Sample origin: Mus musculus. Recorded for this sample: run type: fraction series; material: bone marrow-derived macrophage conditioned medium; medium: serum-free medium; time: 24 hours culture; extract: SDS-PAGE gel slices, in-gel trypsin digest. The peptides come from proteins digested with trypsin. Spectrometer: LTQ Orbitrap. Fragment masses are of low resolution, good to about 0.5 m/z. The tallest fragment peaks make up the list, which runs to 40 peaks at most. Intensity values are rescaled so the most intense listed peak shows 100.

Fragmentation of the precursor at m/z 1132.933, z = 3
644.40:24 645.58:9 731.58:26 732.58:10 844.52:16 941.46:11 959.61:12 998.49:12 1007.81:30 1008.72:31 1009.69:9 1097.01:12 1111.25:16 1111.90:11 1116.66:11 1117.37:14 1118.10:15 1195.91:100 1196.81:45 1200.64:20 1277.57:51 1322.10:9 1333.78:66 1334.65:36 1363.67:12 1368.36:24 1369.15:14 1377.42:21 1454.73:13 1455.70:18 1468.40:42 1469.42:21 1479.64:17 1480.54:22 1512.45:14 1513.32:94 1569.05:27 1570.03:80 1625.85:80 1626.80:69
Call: [Carbamidomethyl]-LGGGM[Oxidation]PGLGQGPPTDAPAVDTAEQVYISSLALLK 30%
Neutral mass: 3395.777 Da
Peak assignments: 644.40 is y6 | 731.58 is y7 +S | 844.52 is y8 +I | 1363.67 is y12 | 959.61 is y18++ | 1454.73 is y29++ | 941.46 is b10 | 998.49 is b11 +G | 1479.64 is b16 | 1195.91 is b25++ | 1277.57 is b26++ +Y | 1333.78 is b27++ +I | 1377.42 is b28++ +S | 1625.85 is b33++ | 1008.72 is b22-H2O++ | 1368.36 is b28-H2O++ | 1468.40 is b30-H2O++ | 645.58 is y6 isotope | 732.58 is y7 isotope